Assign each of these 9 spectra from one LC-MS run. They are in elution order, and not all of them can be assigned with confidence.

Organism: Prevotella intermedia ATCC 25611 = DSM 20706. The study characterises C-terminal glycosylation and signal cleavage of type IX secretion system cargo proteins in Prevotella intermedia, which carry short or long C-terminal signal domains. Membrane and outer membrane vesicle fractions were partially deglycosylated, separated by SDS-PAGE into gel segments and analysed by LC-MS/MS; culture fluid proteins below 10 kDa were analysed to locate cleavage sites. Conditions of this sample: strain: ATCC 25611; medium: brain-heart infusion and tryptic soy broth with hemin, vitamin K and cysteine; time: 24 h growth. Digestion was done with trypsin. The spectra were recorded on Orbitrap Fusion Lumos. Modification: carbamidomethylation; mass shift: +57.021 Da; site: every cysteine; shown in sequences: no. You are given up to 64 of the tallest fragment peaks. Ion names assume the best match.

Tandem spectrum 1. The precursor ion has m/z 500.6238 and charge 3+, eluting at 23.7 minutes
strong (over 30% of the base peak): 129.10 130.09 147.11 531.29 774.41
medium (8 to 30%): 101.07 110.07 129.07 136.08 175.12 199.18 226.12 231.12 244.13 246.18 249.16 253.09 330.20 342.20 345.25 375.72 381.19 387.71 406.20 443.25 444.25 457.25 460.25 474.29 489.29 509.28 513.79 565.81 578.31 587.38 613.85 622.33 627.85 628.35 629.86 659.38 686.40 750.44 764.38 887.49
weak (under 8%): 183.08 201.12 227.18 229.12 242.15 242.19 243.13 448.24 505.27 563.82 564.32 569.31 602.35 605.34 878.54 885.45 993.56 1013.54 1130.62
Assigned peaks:
a2: 101.07
imm H: 110.07
b2: 129.07
y1-H2O: 129.10
y1-NH3: 130.09
imm Y: 136.08
y1: 147.11
int EV-CO: 201.12
int EV: 229.12
b3: 242.15
int IK: 242.19
int IE: 243.13
int DK: 244.13
y2: 246.18
int HD: 253.09
y3: 345.25
b7(2+): 375.72
int KHD: 381.19
int YIE: 406.20
b8-H2O(2+): 448.24
b8(2+): 457.25
y4: 474.29
b5-H2O: 489.29
int YIEV: 505.27
int KHDK: 509.28
b9(2+): 513.79
y9(2+): 565.81
b10-H2O(2+): 569.31
b10(2+): 578.31
y5: 587.38
b6: 622.33
b11(2+): 627.85
b11(2+) isotope: 628.35
y10(2+): 629.86
y11(2+): 686.40
prec(2+): 750.44
y7: 878.54
y8: 993.56
y9: 1130.62
Candidate: GAIKHDKYIEVVK
Certainty: 99%
Competing matches: none
Modified residues: none
Elemental formula: C69H114N18O19
Backbone bonds with an ion: 11 of 12
Protein's organism: Prevotella intermedia
Observed mass: 1498.850 Da
Apparently also in the isolation window: ILDKAGIDR/2 at m/z 500.79, with y1 175.12, b2 227.18, b3 342.20, y4 460.25, y5 531.29, y6 659.38, y7 774.41, y8 887.49

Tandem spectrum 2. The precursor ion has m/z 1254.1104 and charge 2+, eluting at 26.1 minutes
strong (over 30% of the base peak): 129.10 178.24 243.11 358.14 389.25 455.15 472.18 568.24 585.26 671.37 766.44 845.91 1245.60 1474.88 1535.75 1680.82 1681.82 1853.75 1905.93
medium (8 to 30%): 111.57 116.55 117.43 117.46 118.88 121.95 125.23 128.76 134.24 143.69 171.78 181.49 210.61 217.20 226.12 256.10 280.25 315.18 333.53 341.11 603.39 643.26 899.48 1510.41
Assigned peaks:
y1-H2O: 129.10
int NQ: 243.11
b3-NH3: 341.11
b3: 358.14
y3: 389.25
b4-NH3: 455.15
b4: 472.18
b5-NH3: 568.24
b5: 585.26
y5: 603.39
y6: 766.44
prec-NH3(2+): 1245.60
y13-NH3: 1535.75
y16-NH3: 1905.93
Candidate: DNQNIQIEQDGQKDDYTLNKK
Certainty: 70%
Competing matches: DNQNIQIEQDGQKNDYTLNKK with an M+1 precursor - 20%
Observed mass: 2506.206 Da

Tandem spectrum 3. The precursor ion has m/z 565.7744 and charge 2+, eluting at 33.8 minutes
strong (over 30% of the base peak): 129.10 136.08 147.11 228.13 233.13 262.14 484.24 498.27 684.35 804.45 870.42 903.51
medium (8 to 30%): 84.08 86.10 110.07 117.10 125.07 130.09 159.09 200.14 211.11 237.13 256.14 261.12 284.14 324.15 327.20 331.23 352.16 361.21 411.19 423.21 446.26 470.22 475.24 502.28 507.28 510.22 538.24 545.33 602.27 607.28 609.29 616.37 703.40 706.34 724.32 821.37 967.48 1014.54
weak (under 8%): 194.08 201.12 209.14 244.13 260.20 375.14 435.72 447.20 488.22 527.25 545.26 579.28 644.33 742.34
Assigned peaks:
imm K-NH3: 84.08
imm H: 110.07
y1-H2O: 129.10
y1-NH3: 130.09
imm Y: 136.08
y1: 147.11
imm W: 159.09
int HV-CO: 209.14
a2: 233.13
int HV: 237.13
y2-H2O: 244.13
int PW-CO: 256.14
b2: 261.12
y2: 262.14
int PW: 284.14
int WH: 324.15
int HVD: 352.16
y3: 361.21
int WHV: 423.21
y6(2+): 435.72
b3: 447.20
int PWW: 470.22
y7-H2O(2+): 475.24
y7(2+): 484.24
y4: 498.27
int WWH: 510.22
int WHVD: 538.24
int PWWH: 607.28
int WWHV: 609.29
y5: 684.35
int PWWHV: 706.34
int PWWHVD: 821.37
y6: 870.42
y7: 967.48
Candidate: YPWWHVDK
Certainty: 99%
Competing matches: none
Modified residues: none
Elemental formula: C57H71N13O12
Backbone bonds with an ion: 7 of 7
Observed mass: 1129.534 Da
Apparently also in the isolation window: VQVTSAVDALK/2 at m/z 565.82, with b2 228.13, y2 260.20, b3 327.20, y3 331.23, y4 446.26, y5 545.33, y6 616.37, y7 703.40, y8 804.45, y9 903.51

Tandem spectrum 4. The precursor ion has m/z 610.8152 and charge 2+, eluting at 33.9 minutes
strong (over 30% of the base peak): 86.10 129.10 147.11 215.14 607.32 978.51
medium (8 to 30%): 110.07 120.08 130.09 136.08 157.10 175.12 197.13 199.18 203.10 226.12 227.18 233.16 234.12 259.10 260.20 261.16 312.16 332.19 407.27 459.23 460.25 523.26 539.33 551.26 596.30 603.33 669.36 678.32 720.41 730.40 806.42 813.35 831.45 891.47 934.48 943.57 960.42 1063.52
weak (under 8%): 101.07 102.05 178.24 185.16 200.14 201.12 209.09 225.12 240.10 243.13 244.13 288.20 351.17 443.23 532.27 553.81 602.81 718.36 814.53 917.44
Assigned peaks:
imm L/I: 86.10
imm Q: 101.07
a1: 102.05
imm F: 120.08
y1-H2O: 129.10
y1-NH3: 130.09
y1: 147.11
y2-H2O: 200.14
y2-NH3: 201.12
a2: 215.14
b2-H2O: 225.12
b2: 243.13
int SGN: 259.10
b3-H2O: 312.16
y3: 332.19
y4-NH3: 443.23
y4: 460.25
b6-H2O: 596.30
y5: 607.32
y6: 720.41
y8: 891.47
y9: 978.51
Candidate: ELSGNLFQNAK
Certainty: 99%
Competing matches: none
Modified residues: none
Elemental formula: C53H85N15O18
Backbone bonds with an ion: 7 of 10
Protein's organism: Prevotella intermedia
Observed mass: 1219.616 Da
Apparently also in the isolation window: GVEQHFDFIK/2 at m/z 610.31, with b2 157.10, y2 260.20, y3 407.27, b5 551.26, y5 669.36, y6 806.42, b7 813.35, y7 934.48, b8 960.42, y8 1063.52

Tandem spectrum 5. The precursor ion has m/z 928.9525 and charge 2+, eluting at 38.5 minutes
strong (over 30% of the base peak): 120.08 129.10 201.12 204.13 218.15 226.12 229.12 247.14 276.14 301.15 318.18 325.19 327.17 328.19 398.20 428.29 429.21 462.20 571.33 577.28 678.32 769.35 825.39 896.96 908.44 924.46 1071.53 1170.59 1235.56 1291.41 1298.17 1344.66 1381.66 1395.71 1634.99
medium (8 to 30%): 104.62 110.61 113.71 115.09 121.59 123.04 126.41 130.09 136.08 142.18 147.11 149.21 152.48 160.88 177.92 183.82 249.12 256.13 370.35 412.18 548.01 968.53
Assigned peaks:
imm F: 120.08
y1-H2O: 129.10
y1-NH3: 130.09
y1: 147.11
y2: 204.13
int PQ: 226.12
int VF: 247.14
int FT: 249.12
b2: 276.14
y3-NH3: 301.15
y3: 318.18
int PQV: 325.19
b3-CH4SO: 327.17
b4-CH4SO: 398.20
int DAPQ: 412.18
y4-NH3: 429.21
b4: 462.20
y5: 577.28
y6: 678.32
y7: 825.39
prec-CH4SO(2+): 896.96
y8: 924.46
y9: 1071.53
y10: 1170.59
y12: 1395.71
Candidate: KM(ox)DAPQVFVFTMQNGK
Certainty: 99%
Competing matches: none
Modified residues: oxidation on M2
Elemental formula: C82H129N21O24S2
Backbone bonds with an ion: 11 of 15
Observed mass: 1855.890 Da

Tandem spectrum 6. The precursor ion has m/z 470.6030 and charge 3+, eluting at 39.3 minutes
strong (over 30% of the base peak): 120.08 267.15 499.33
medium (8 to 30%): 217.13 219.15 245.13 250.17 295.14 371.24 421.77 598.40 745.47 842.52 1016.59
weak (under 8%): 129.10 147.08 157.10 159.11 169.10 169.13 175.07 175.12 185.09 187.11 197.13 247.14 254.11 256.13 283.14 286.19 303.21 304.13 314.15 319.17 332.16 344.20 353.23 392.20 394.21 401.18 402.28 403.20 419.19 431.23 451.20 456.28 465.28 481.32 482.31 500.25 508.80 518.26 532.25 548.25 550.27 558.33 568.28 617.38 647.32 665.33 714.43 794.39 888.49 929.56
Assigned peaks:
imm F: 120.08
y1-H2O: 129.10
int SS-CO: 147.08
int SP-CO: 157.10
int VS-CO: 159.11
int VS-H2O: 169.10
int VP-CO: 169.13
int SS: 175.07
int SP: 185.09
int VS: 187.11
int VP: 197.13
int PF-CO: 217.13
int FV-CO: 219.15
int PF: 245.13
int FV: 247.14
y4(2+): 250.17
a2: 267.15
y2-NH3: 286.19
b2: 295.14
y2: 303.21
int SPF-H2O: 314.15
int SPF: 332.16
int PFV: 344.20
int PVR: 353.23
b3: 394.21
y3: 402.28
int SSPF: 419.19
y7(2+): 421.77
int SPFV: 431.23
y8-H2O(2+): 456.28
y8(2+): 465.28
y4-H2O: 481.32
y4-NH3: 482.31
y4: 499.33
y9(2+): 508.80
b5-H2O: 550.27
y10(2+): 558.33
b5: 568.28
y5: 598.40
b6-H2O: 647.32
b6: 665.33
y6: 745.47
b7-H2O: 794.39
y7: 842.52
y8: 929.56
y9: 1016.59
Candidate: FFVSSPFVPVRK
Certainty: 99%
Competing matches: none
Modified residues: none
Elemental formula: C70H104N16O15
Backbone bonds with an ion: 9 of 11
Observed mass: 1408.787 Da

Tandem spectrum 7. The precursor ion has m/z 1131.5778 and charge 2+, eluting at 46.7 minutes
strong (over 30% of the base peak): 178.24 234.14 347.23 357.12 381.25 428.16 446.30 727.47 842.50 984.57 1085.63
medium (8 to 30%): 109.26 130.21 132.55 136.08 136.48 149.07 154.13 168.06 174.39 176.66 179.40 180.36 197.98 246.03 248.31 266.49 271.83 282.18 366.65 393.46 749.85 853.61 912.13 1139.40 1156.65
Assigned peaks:
imm Y: 136.08
y2: 234.14
int PAL: 282.18
y3: 347.23
b3-H2O: 357.12
int PALV: 381.25
b4-H2O: 428.16
y4: 446.30
y7: 727.47
y8: 842.50
y10: 984.57
y11: 1085.63
y12: 1156.65
Candidate: EMNAYQQQLATAADPALVISK
Certainty: 90%
Competing matches: none
Modified residues: none
Elemental formula: C98H160N26O33S
Backbone bonds with an ion: 8 of 20
Observed mass: 2261.141 Da

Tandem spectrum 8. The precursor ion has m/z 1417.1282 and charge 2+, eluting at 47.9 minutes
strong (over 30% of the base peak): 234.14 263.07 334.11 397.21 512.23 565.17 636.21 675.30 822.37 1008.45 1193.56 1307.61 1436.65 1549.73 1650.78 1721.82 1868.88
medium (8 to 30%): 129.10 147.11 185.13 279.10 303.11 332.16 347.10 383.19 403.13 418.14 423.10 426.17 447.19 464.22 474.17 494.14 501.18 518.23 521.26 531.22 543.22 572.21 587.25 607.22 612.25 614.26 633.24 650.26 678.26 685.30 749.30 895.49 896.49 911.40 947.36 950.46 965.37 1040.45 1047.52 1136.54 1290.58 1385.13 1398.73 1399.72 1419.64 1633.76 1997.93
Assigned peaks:
y1-H2O: 129.10
y1: 147.11
b2: 185.13
y2: 234.14
int M(ox)D: 263.07
int YD: 279.10
int CAA: 303.11
b3: 332.16
int AM(ox)D: 334.11
int DCA: 347.10
b4-CH4SO: 383.19
y3: 397.21
int DCAA: 418.14
int M(ox)DC: 423.10
int FYD: 426.17
b4: 447.19
int AM(ox)DC: 494.14
y4: 512.23
b5-CH4SO: 543.22
b5: 607.22
int WFYD: 612.25
b6-CH4SO: 614.26
a6: 650.26
y5: 675.30
b6: 678.26
b7-CH4SO: 685.30
b7: 749.30
y6: 822.37
b9-H2O: 947.36
b9: 965.37
y7: 1008.45
y8: 1136.54
y9: 1193.56
y10-NH3: 1290.58
y10: 1307.61
prec-CH4SO(2+): 1385.13
y11: 1436.65
y12: 1549.73
y13-NH3: 1633.76
y13: 1650.78
y14: 1721.82
y15: 1868.88
y16: 1997.93
Candidate: IAM(ox)DCAASEFATLENGKWFYDYSK
Certainty: 99%
Competing matches: none
Modified residues: oxidation on M3
Elemental formula: C127H181N29O41S2
Backbone bonds with an ion: 22 of 23
Protein's organism: Prevotella intermedia
Observed mass: 2832.242 Da

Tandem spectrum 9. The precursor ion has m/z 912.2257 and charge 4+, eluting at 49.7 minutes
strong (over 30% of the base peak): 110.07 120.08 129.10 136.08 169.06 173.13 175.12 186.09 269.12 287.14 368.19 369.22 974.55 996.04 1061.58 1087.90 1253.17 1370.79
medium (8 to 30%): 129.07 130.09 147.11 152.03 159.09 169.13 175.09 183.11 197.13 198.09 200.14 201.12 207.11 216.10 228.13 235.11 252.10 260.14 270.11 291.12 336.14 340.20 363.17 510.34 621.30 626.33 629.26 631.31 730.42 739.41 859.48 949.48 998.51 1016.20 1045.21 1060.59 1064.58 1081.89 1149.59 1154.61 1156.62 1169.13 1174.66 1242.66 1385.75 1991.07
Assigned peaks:
imm H: 110.07
imm F: 120.08
y1-H2O: 129.10
y1-NH3: 130.09
imm Y: 136.08
y1: 147.11
b2-NH3: 169.06
int PV-CO: 169.13
int TV-CO: 173.13
int TV-H2O: 183.11
b2: 186.09
int PV: 197.13
int QS-H2O: 198.09
int VQ-CO: 200.14
int TV: 201.12
int SF-CO: 207.11
int QS: 216.10
int VQ: 228.13
int SF: 235.11
int MK: 260.14
b3-H2O: 269.12
b3-NH3: 270.11
b3: 287.14
int QSF: 363.17
b4-H2O: 368.19
y4: 510.34
int PGEISH: 621.30
y6: 730.42
y8: 974.55
y18(2+): 996.04
y9: 1061.58
y21(2+): 1169.13
y10: 1174.66
y22(2+): 1242.66
y12: 1370.79
y18: 1991.07
Candidate: GQTVQSFETALFSMKPGEISHPVLSPFGYHIIK
Certainty: 90%
Competing matches: none
Modified residues: none
Elemental formula: C169H257N41O47S
Backbone bonds with an ion: 12 of 32
Observed mass: 3644.874 Da